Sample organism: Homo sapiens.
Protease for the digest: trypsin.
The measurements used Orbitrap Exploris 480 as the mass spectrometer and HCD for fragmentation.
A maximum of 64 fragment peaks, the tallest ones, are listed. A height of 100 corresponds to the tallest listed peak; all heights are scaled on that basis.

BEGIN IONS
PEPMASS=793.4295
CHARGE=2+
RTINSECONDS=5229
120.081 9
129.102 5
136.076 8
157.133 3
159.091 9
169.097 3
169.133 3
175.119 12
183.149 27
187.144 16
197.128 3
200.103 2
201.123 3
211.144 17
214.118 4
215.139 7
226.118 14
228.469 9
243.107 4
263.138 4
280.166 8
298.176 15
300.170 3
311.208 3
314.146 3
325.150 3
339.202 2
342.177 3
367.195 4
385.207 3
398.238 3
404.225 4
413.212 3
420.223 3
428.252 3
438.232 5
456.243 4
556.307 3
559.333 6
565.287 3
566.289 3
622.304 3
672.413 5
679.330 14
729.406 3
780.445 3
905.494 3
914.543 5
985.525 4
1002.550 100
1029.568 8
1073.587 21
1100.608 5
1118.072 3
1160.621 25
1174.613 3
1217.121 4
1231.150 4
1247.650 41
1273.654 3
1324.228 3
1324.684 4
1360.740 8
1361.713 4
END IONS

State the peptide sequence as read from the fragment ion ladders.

Taking the precursor at m/z 793.4295 with its charge of 2+, we get a neutral mass of 1584.844 Da.

Series: y; read from: C-terminus; start: water plus a proton (19.018):
y1 175.119: +156.101 = R
y? 565.287: +390.168 = unidentified residues
y? 622.304: +57.017 = G
y? 679.330: +57.026 = G
y? 905.494: +226.164 = a mass that would fit L/I + L/I
y? 1002.550: +97.056 = P
y? 1073.587: +71.037 = A
y? 1160.621: +87.034 = S
y? 1247.650: +87.029 = S
y? 1360.740: +113.090 = L/I
MH+ exceeds the last y ion by 225.11, corresponding to a gap, perhaps P + Q

b series, read from the N-terminus, starting from a proton (1.007):
b? 226.118: +225.111 = a gap, perhaps P + Q
b? 339.202: +113.084 = L/I

Result: {225.111}LSSAP{226.164}GG{390.168}R, incomplete where a mass is shown. L = Leu or Ile.

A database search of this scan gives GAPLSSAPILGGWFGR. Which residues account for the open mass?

225.111 = GAP (calculated 225.111)
226.164 = IL (calculated 226.168)
390.168 = WFG (calculated 390.169)
Its calculated mass is 1584.841 Da, and the precursor gives 1584.844.

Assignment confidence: confident
Fragment annotation: 120.081 [Imm-F]; 159.091 [Imm-W]; 169.097 [internal AP]; 175.119 [y1]; 183.149 [internal PL-CO]; 201.123 [internal LS]; 211.144 [internal PL]; 226.118 [b3]; 280.166 [internal PLS-H2O]; 298.176 [internal PLS]; 311.208 [a4]; 339.202 [b4]; 385.207 [internal PLSS]; 456.243 [internal PLSSA]; 565.287 [y4]; 566.289 [b7-H2O]; 622.304 [y5]; 679.330 [y6]; 905.494 [y8]; 985.525 [y9-NH3]; 1002.550 [y9]; 1073.587 [y10]; 1160.621 [y11]; 1247.650 [y12]; 1360.740 [y13]